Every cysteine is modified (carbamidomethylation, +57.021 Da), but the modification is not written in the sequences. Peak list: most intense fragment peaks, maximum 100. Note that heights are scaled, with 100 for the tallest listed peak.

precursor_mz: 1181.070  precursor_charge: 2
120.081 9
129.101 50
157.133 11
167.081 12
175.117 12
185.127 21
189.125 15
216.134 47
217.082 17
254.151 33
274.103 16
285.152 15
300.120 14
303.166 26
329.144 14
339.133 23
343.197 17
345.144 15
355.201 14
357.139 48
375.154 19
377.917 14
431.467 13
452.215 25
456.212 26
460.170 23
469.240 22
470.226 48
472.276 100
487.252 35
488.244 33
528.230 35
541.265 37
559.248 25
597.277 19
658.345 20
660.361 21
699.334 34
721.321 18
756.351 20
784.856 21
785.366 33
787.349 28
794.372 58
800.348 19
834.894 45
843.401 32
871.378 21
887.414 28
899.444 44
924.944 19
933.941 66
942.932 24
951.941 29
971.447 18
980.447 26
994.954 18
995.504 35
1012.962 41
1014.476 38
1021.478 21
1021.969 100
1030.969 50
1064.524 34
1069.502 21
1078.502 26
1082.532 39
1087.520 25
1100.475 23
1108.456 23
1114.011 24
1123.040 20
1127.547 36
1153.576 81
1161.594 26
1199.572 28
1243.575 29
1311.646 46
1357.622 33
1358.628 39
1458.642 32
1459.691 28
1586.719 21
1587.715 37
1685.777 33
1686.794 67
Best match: SKSPSPDSLDLDDTQVSEGTLAV (prob. 99%)
Mods: none | Explained intensity: 40% | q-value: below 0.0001 | Protein match: K(+) efflux antiporter 2 (KIW84_033671, A0A9D4XWH9) | Precursor neutral mass: 2360.125 Da | Residues whose order the peaks leave open: S1-K2, P4-S5, P6-D7, S8-L9, S17-L21, A22-V23
Explained peaks: 189.125 is y_2; 216.134 is b_2; 274.103 is internal-SEG; 285.152 is b_3-H2O; 300.120 is internal-SPD; 303.166 is b_3; 343.197 is internal-GTLA; 375.154 is internal-SEGT; 460.170 is internal-DDTQ; 469.240 is b_5-H2O; 470.226 is b_5-NH3; 487.252 is b_5; 528.230 is internal-PDSLD; 658.345 is y_7-H2O; 699.334 is b_7; 721.321 is b_14-NH3^2+; 784.856 is b_15-H2O^2+; 834.894 is b_16-NH3^2+; 843.401 is b_16^2+; 899.444 is b_9; 942.932 is b_18-NH3^2+; 971.447 is b_19-NH3^2+; 1014.476 is b_10; 1021.478 is b_20-H2O^2+; 1021.969 is b_20-NH3^2+; 1078.502 is b_21-NH3^2+; 1114.011 is b_22-NH3^2+; 1127.547 is b_11; 1357.622 is b_13; 1358.628 is b_13 isotope; 1458.642 is b_14; 1586.719 is b_15; 1587.715 is b_15 isotope; 1685.777 is b_16

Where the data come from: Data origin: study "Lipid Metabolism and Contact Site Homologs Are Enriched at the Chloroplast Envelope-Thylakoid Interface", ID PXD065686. This one is from Lathyrus oleraceus. Experimental condition: material: chloroplast membrane fraction; extract: sucrose gradient membrane fraction, in-gel tryptic digest. Digestion enzyme: trypsin. The measurements were made on Orbitrap Eclipse.